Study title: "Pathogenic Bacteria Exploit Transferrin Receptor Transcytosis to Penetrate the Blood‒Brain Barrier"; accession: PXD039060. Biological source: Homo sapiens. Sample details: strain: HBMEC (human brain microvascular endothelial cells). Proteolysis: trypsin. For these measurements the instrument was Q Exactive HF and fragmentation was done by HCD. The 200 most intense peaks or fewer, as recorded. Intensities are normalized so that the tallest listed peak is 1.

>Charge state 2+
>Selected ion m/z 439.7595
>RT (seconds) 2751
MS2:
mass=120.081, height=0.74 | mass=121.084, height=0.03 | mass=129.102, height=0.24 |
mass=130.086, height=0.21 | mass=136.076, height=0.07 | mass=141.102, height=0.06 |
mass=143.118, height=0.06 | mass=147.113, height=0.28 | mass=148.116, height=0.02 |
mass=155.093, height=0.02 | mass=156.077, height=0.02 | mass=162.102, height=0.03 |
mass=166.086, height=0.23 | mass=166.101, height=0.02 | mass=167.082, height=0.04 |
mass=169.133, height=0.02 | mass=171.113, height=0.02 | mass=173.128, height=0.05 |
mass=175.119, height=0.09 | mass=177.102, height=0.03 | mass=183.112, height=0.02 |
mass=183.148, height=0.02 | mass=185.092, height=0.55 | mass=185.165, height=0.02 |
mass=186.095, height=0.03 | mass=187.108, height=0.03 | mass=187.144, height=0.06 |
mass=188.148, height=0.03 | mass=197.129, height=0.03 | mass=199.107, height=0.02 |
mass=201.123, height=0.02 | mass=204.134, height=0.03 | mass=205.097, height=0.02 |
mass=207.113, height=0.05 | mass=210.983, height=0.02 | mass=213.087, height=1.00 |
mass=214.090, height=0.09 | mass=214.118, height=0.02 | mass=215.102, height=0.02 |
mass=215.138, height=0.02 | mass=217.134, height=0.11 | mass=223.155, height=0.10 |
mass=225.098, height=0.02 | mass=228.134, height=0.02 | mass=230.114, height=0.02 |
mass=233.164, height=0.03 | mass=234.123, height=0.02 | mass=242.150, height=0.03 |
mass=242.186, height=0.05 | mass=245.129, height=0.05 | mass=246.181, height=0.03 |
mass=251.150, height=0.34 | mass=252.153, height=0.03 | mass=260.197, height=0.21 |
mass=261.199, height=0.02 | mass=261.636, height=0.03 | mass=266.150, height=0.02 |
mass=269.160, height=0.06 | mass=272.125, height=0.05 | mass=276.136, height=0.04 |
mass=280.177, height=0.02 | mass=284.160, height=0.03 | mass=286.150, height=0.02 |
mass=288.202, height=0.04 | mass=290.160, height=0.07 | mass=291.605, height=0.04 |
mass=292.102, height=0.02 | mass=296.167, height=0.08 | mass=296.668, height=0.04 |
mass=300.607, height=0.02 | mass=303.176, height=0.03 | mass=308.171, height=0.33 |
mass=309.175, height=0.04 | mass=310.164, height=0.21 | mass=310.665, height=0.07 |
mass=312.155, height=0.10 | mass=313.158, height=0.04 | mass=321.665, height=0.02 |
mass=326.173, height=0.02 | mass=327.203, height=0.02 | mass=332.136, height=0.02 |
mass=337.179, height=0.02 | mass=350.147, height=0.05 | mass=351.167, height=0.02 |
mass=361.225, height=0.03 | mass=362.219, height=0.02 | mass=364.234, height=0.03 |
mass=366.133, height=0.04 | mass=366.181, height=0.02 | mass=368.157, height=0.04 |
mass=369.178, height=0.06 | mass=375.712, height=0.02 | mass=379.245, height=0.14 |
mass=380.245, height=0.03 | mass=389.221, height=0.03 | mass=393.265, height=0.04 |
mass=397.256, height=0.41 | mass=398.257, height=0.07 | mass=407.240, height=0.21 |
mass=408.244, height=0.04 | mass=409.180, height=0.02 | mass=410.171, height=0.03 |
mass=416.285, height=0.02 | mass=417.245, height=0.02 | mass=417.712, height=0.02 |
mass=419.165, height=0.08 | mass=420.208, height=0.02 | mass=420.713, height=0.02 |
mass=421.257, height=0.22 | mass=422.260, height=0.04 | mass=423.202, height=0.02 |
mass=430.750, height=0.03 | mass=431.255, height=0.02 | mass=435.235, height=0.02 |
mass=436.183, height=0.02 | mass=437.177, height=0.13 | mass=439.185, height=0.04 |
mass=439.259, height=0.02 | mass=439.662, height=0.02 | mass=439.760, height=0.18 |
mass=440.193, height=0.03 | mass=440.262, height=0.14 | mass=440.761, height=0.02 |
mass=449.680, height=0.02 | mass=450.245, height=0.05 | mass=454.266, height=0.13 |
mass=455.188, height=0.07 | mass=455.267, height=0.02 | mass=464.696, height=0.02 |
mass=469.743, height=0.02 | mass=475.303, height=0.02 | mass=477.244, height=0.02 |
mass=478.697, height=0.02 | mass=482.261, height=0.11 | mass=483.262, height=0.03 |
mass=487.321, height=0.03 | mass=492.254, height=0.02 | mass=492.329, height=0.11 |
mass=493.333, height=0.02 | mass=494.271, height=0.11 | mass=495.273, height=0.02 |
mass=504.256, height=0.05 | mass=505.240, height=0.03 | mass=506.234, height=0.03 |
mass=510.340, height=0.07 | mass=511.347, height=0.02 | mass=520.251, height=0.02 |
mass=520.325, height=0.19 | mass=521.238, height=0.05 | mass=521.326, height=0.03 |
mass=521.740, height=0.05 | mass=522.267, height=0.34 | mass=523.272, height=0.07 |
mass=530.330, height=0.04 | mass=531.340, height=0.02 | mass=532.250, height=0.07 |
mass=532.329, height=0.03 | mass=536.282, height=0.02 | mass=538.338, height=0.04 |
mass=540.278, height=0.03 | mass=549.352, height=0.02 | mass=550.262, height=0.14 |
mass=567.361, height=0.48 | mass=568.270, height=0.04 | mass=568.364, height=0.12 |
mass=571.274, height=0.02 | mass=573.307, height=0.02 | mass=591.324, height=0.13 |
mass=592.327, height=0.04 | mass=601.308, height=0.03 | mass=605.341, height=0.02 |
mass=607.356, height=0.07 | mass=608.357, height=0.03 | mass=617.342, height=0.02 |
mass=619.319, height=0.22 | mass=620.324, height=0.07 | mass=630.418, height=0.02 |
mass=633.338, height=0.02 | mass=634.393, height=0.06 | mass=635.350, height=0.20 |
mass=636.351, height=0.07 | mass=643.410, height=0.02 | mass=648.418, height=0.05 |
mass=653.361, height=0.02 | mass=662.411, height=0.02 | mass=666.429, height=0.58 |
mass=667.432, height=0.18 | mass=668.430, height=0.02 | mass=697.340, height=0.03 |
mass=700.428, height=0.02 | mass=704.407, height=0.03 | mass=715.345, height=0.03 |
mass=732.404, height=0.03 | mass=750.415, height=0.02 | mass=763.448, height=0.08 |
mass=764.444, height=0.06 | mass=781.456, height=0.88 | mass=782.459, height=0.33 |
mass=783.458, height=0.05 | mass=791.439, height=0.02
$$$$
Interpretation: PDVGLHLK
Estimated probability: 99%
Other contenders: -
PTMs: none
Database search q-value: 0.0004
Precursor neutral mass: 877.504 Da
Fragment annotation: b2 213.087, y7 781.456, y6 666.429, a2 185.092, y5 567.361, y3 397.256, internal-LH 251.150, y7+i 782.459, internal-GLH 308.171, y1 147.113, y1-H2O 129.102, internal-GLHL 421.257, b6 619.319, y1-NH3 130.086, b6²⁺ 310.164, internal-VGLH 407.240, y2 260.197, y6+i 667.432, p²⁺ 439.760, y3-H2O 379.245, p²⁺+i 440.262, a5 454.266, a6 591.324, y5+i 568.364, b5 482.261, y4-H2O 492.329, internal-LH-CO 223.155, b3 312.155, b2+i 214.090, y7-H2O 763.448, y4 510.340, y3+i 398.257, b6²⁺+i 310.665, b6+i 620.324, internal-GL-CO 143.118, b4 369.178, internal-DVG 272.125, y7+2i 783.458, y2-H2O 242.186, internal-GLHL+i 422.260, internal-GLH+i 309.175, internal-VGLH+i 408.244, b3+i 313.158, a6+i 592.327, b6-H2O 601.308, b7 732.404, internal-LHL 364.234, p-H2O²⁺ 430.750, a7 704.407, internal-DV-CO 187.108, a2+i 186.095, internal-LH+i 252.153, y3-H2O+i 380.245, a3 284.160, b5+i 483.262, y4-H2O+i 493.333, y2+i 261.199, a5+i 455.267, y1+i 148.116, p-H2O²⁺+i 431.255, internal-GL 171.113, internal-DV 215.102, y6+2i 668.430, b4-H2O 351.167, p²⁺+2i 440.761, y4+i 511.347